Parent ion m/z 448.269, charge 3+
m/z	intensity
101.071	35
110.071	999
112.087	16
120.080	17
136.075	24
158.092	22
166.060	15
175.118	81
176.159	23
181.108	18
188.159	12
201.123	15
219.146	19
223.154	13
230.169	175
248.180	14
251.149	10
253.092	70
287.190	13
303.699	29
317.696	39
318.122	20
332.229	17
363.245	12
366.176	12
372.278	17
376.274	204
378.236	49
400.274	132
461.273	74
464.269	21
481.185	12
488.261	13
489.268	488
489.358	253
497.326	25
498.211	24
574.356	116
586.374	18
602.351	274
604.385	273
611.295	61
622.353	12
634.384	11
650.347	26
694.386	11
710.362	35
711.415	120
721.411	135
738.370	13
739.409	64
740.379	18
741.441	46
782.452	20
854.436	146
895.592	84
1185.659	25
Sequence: [TMT6plex]-MQLHDLK[TMT6plex] - very high, 99%
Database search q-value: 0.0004 | Source protein: BTB domain-containing protein (NEMVEDRAFT_v1g213290, A7SJN5) | Protein positions: 137-143 | Organism: Nematostella vectensis | Precursor neutral mass: 1341.785 Da
Peak assignments:
101.071	35	imm Q
110.071	999	imm H
112.087	16	n/a
120.080	17	n/a
136.075	24	n/a
158.092	22	n/a
166.060	15	n/a
175.118	81	n/a
176.159	23	n/a
181.108	18	n/a
188.159	12	n/a
201.123	15	n/a
219.146	19	n/a
223.154	13	internal-LH-28
230.169	175	intact tag
248.180	14	n/a
251.149	10	internal-LH
253.092	70	internal-HD
287.190	13	n/a
303.699	29	n/a
317.696	39	n/a
318.122	20	n/a
332.229	17	n/a
363.245	12	n/a
366.176	12	internal-LHD
372.278	17	n/a
376.274	204	y1
378.236	49	n/a
400.274	132	n/a
461.273	74	a2
464.269	21	n/a
481.185	12	n/a
488.261	13	n/a
489.268	488	b2
489.358	253	y2
497.326	25	n/a
498.211	24	n/a
574.356	116	a3
586.374	18	y3-18
602.351	274	b3
604.385	273	y3
611.295	61	n/a
622.353	12	n/a
634.384	11	n/a
650.347	26	n/a
694.386	11	n/a
710.362	35	n/a
711.415	120	a4
721.411	135	n/a
738.370	13	n/a
739.409	64	b4
740.379	18	n/a
741.441	46	y4
782.452	20	n/a
854.436	146	b5
895.592	84	n/a
1185.659	25	n/a

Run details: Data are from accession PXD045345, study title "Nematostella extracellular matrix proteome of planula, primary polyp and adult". Material from Nematostella vectensis was analysed. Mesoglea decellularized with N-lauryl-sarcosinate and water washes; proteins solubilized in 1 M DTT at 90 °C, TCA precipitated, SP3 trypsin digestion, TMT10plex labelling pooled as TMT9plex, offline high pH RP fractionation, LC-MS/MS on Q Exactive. Conditions of this sample: material: decellularized mesoglea (extracellular matrix). For digestion, trypsin was used. The measurements were made on Q Exactive.